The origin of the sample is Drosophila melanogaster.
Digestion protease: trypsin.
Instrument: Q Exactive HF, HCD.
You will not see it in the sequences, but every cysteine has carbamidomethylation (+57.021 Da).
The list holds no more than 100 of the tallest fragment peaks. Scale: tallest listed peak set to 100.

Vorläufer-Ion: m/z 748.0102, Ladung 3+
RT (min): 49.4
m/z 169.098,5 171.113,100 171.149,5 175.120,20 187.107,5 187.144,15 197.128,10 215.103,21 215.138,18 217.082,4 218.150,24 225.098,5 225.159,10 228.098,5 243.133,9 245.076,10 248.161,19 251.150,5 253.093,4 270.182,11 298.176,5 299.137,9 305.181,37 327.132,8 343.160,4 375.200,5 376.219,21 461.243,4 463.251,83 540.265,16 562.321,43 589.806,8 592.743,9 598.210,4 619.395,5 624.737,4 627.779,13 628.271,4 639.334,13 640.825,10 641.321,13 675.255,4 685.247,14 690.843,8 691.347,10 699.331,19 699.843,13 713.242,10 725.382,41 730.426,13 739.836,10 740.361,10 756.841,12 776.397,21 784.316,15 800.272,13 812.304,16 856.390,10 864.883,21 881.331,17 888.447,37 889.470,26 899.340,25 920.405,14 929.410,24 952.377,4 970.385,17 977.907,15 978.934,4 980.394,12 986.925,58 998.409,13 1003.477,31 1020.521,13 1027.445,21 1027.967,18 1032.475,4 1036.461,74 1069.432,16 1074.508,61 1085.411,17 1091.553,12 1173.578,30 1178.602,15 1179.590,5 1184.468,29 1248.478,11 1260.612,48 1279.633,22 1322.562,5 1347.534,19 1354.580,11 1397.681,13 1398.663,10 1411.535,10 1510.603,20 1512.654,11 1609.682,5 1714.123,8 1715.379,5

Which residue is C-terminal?
Lysine, K.

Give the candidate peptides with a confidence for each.
AVVDESEDHSVADYYVSASAK (99%)

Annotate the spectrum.
218.150 y2
305.181 y3
376.219 y4
463.251 y5
562.321 y6
725.382 y7
888.447 y8
1003.477 y9
1074.508 y10
1173.578 y11
1260.612 y12
1397.681 y13
699.331 y13^2
864.883 y16^2
929.410 y17^2
986.925 y18^2
1036.461 y19^2
171.113 b2
270.182 b3
1069.432 b10
1354.580 b13
920.405 y17-18^2
1027.445 y19-18^2
169.098 SV-18 internal
187.107 SV internal
215.103 VD internal
217.082 ES internal
225.098 HS internal
245.076 DE internal
253.093 DH internal
299.137 YY-28 internal
327.132 YY internal
Probable second peptide in the scan: ITTSAMLHVYETK/2 at m/z 747.39, with b2 215.138, y2 248.161, y4 540.265, y5 639.334, y6 776.397, y8 1020.521, y9 1091.553, y11 1279.633